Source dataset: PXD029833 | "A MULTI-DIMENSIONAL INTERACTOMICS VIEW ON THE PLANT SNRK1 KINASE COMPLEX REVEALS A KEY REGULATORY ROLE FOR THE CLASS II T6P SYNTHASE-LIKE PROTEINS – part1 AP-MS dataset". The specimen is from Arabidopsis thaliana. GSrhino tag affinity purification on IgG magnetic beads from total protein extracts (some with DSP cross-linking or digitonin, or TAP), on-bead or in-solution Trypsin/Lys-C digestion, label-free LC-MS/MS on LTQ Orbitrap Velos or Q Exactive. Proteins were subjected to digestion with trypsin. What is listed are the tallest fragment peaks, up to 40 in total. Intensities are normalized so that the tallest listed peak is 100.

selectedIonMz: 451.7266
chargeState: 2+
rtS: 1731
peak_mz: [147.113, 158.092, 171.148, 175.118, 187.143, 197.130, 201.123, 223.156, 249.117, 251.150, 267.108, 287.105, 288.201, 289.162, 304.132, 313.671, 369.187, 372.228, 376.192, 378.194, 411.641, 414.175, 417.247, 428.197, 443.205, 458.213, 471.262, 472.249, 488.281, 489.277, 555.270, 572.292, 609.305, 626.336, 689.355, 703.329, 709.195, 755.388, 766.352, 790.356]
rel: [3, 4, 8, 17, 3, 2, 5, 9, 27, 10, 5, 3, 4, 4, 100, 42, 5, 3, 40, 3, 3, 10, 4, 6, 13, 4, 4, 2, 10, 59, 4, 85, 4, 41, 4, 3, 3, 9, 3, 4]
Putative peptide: FEHLSNR
P(correct): 99%
Not ruled out: none found
Modifications: none
Molecular formula: C39H59N13O12
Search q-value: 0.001
Measured neutral mass: 901.439 Da
Residues whose order the peaks leave open: none
Peak assignments:
158.092 y1-NH3
175.118 y1
201.123 internal-LS
223.156 internal-HL-CO
251.150 internal-HL
267.108 internal-EH
289.162 y2
313.671 y5²⁺
369.187 y6-H2O²⁺
376.192 y3
378.194 y6²⁺
414.175 b3
471.262 y4-H2O
472.249 y4-NH3
489.277 y4
609.305 y5-NH3
626.336 y5
755.388 y6